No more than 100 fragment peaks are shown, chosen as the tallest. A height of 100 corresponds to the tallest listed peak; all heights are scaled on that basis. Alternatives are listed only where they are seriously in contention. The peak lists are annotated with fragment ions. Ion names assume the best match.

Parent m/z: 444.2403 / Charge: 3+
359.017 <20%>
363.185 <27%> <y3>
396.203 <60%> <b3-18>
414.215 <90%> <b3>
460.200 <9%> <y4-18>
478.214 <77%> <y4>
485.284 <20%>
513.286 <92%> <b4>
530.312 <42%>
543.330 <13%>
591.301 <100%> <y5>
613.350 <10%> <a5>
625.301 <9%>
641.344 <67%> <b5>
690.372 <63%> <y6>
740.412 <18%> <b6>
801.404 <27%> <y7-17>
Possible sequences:
1) HLYVQVIDDTK | high, 99%
Molecular formula: C60H95N15O19
Mass error: +4.7 ppm
Intensity explained: 86%
Backbone bonds with an ion: 6 of 10
Observed mass: 1329.699 Da
Residues whose order the peaks leave open: H1-Y3, D9-K11

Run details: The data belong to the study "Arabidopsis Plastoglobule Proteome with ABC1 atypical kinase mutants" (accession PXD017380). Species sampled: Arabidopsis thaliana. Experimental condition: strain: Col-0; time: 2.5 weeks growth; medium: soil, 16 hour photoperiod. The proteins underwent trypsin digestion. Data acquired on Q Exactive.